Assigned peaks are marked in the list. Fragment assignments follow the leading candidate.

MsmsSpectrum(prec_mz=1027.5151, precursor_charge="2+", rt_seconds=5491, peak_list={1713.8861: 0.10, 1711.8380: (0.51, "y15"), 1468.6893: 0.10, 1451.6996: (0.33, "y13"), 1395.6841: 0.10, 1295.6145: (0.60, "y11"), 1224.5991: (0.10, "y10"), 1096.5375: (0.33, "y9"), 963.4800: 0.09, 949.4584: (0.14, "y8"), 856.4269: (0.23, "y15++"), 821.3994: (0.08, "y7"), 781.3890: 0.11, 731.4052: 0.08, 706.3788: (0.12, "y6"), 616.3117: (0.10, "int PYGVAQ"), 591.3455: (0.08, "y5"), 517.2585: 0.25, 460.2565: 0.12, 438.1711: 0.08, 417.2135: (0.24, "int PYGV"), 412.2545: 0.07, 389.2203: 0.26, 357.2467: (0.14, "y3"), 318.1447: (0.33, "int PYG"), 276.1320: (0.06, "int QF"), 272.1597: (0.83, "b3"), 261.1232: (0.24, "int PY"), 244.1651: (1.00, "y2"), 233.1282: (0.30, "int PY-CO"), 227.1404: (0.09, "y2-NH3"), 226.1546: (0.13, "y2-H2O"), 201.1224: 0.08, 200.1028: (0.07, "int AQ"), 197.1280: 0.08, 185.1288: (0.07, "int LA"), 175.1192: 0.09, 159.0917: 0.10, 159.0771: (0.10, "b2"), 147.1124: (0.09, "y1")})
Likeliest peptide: TGLAPYGVAQFQDDSFLPK (prob. 99%)
Modified residues: none | Elemental formula: C95H140N22O29 | Monoisotopic mass: 2053.0157 Da | Intensity explained: 79% | Bonds covered: 14 of 18 | Residues the ladder does not order: T1-G2, P5-Y6, G7-V8, S15-F16

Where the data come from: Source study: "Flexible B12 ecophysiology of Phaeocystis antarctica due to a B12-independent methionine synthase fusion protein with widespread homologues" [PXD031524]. Species: Phaeocystis antarctica. Protease for the digest: trypsin. Source instrument: Q Exactive.